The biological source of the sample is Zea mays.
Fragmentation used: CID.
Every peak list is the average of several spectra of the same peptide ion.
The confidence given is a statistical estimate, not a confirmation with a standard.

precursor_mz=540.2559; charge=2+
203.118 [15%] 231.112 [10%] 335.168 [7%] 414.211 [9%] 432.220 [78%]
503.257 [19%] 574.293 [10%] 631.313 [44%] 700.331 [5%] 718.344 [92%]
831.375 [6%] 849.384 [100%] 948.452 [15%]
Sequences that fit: {"MVMSGAAPMGK": "almost certain"}
Chemical formula: C44H78N12O13S3
Monoisotopic mass: 1078.4973 Da
Explained intensity: 100%
Backbone bonds with an ion: 8 of 10
Residues whose order the peaks leave open: M9-K11
Peak assignments:
203.118 [15%](a2) 231.112 [10%](b2) 335.168 [7%](y3) 414.211 [9%](y4-18) 432.220 [78%](y4)
503.257 [19%](y5) 574.293 [10%](y6) 631.313 [44%](y7) 700.331 [5%](y8-18) 718.344 [92%](y8)
831.375 [6%](y9-18) 849.384 [100%](y9) 948.452 [15%](y10)